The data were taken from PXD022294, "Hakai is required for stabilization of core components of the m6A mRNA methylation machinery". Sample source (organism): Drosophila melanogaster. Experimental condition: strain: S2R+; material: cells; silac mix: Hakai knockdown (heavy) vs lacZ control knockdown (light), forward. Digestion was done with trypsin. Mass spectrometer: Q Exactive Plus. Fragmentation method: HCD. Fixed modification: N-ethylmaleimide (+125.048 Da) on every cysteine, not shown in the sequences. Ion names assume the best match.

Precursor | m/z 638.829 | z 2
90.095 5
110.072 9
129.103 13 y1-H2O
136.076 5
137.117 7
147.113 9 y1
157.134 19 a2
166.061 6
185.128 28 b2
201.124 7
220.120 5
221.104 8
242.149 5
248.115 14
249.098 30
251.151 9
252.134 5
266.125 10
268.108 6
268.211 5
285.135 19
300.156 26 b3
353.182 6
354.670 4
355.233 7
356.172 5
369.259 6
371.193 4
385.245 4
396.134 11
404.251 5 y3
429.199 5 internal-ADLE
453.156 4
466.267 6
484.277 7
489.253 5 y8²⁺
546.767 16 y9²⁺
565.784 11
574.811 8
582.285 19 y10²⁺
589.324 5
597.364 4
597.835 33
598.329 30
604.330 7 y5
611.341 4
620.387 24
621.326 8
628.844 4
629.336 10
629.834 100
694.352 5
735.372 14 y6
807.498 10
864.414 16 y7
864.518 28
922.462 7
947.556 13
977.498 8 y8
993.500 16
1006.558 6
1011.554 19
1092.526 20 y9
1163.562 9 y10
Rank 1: IADLEMAEKEK (99%)
Modifications: none
Elemental formula: C54H93N13O20S
Calculated mass: 1275.6381 Da
Intensity explained: 28%
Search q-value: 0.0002
Protein: T-complex protein 1 subunit beta (CCT2, Q9W392)
Precursor neutral mass: 1275.643 Da
Order not shown by the fragments: A7-E8, K9-E10